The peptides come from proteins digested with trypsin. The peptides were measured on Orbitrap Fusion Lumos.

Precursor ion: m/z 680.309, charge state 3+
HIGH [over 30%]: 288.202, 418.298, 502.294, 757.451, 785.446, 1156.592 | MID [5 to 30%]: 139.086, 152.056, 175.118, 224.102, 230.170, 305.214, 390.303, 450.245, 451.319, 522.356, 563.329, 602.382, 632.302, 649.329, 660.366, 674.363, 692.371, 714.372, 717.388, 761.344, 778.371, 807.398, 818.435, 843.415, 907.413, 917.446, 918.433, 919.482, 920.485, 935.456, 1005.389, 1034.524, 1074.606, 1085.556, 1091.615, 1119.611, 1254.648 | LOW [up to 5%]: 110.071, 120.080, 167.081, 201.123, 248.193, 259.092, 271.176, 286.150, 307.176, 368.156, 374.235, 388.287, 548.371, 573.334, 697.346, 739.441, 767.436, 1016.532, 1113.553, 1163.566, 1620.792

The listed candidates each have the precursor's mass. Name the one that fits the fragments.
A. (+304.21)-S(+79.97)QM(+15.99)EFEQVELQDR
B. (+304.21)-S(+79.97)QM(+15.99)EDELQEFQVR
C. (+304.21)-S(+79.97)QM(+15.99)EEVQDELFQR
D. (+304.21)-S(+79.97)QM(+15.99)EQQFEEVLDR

C
Matched b and y ions per candidate: 2 for A, 3 for B, 9 for C and 3 for D.

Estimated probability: 99%
Peak identities: 120.08 F immonium; 175.12 y1; 286.15 y2-NH3; 305.21 tag ion; 450.25 y3; 502.29 b2-H3PO4; 563.33 y4; 649.33 b3-H3PO4; 674.36 y5-H2O; 692.37 y5; 778.37 b4-H3PO4; 807.40 y6; 907.41 b5-H3PO4; 917.45 y7-H2O; 918.43 y7-NH3; 935.46 y7; 1005.39 b5; 1034.52 y8; 1163.57 y9